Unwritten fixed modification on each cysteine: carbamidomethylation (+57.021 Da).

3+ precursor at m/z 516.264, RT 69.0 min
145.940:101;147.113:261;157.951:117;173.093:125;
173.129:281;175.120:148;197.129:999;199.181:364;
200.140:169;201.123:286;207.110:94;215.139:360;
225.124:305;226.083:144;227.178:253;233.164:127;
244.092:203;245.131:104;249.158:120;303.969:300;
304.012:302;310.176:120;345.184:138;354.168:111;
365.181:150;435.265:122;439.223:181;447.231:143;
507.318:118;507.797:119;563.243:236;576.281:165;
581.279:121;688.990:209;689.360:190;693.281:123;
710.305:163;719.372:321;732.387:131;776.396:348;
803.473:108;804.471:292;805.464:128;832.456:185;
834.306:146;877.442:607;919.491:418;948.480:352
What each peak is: {"y1": 147.113, "a2": 215.139, "b2-18": 225.124, "y2": 310.176, "y5^2": 345.184, "b3-18": 354.168, "y7^2": 439.223, "y3": 447.231, "y4": 576.281, "y5": 689.360, "y6": 776.396, "y7": 877.442, "y8": 948.480}
Sequence: ELENLATSLEHYK
P(correct): 99%
Mods: none | Bond coverage: 8 of 12 | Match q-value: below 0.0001 | Taxon: Bos taurus | Order not shown by the fragments: E1-L5

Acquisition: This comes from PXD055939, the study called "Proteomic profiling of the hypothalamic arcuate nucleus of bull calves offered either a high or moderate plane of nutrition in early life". The sample material stems from Bos taurus. Sample conditions: material: hypothalamic arcuate nucleus. The protease used was trypsin. Measured on Q Exactive HF (HCD).